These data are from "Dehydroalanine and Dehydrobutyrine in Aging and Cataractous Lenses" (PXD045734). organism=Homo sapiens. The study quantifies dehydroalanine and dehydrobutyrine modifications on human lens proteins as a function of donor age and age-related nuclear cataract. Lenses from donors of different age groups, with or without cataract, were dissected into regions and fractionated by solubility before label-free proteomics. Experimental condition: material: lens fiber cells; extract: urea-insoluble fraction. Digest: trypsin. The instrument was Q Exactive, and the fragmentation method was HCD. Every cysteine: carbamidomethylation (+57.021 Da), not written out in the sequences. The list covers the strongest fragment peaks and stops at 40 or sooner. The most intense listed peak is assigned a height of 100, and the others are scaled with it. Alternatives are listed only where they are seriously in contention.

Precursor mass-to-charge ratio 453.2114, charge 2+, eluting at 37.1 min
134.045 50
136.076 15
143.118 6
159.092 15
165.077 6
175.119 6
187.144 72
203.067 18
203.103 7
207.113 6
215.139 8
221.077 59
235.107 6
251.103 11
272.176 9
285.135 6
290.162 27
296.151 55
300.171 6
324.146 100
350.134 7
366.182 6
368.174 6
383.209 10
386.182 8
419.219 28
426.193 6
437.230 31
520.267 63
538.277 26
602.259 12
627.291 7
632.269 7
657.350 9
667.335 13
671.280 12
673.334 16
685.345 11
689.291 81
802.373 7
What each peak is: 134.045 y1+, 159.092 imm W, 187.144 internal IT-CO, 203.067 y2-H2O+, 207.113 internal FS-CO, 215.139 internal IT, 221.077 y2+, 235.107 internal FS, 272.176 internal WI-CO, 296.151 a2+, 300.171 internal WI, 324.146 b2+, 350.134 y3-H2O+, 419.219 b3-H2O+, 437.230 b3+, 520.267 b4-H2O+, 538.277 b4+, 657.350 a5+, 667.335 b5-H2O+, 685.345 b5+
Candidate sequences:
- HWITFSD [98%]
Modified residues: none | Elemental formula: C43H56N10O12 | Calculated monoisotopic mass: 904.4079 Da | Intensity explained: 69% | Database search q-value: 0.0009 | Source protein: Lactase-like protein (LCTL, Q6UWM7) | Position in protein: 195-201 | Measured neutral mass: 904.408 Da